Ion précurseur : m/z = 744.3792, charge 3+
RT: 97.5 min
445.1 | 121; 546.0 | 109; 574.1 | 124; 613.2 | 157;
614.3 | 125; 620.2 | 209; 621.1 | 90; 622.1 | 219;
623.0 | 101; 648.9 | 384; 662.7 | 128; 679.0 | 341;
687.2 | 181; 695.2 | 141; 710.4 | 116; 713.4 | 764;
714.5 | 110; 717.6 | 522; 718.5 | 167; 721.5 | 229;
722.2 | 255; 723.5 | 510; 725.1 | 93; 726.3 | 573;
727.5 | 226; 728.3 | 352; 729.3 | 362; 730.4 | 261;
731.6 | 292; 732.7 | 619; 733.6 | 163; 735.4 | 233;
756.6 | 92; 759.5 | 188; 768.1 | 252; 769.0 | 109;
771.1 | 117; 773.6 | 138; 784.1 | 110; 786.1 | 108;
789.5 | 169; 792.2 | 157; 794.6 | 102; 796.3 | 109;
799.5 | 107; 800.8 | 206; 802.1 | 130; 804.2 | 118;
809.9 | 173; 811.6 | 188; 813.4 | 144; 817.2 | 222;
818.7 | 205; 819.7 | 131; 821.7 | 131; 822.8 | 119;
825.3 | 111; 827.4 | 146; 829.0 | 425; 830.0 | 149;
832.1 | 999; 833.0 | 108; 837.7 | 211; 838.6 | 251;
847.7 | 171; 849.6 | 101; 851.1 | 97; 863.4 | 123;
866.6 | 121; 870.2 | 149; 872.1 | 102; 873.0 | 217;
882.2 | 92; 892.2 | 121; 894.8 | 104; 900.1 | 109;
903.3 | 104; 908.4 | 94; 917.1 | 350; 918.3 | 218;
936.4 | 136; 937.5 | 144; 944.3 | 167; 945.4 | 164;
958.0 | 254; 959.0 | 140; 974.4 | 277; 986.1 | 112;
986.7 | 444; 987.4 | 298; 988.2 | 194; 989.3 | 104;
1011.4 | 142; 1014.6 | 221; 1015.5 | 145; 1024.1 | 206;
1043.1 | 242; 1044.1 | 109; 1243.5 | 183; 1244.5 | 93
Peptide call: [+57.0215]-GAGVTLNVLEMTADDLENALK - 0.65
Measured neutral mass: 2230.116 Da
Ion assignments:
648.9: b13-H2O^2
838.6: y15^2
986.7: b19^2
1043.1: b20^2

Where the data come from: Experimental condition: material: liver. Protease for the digest: trypsin. Peptide fragmentation: CID. Fragment m/z values are accurate only to about 0.5.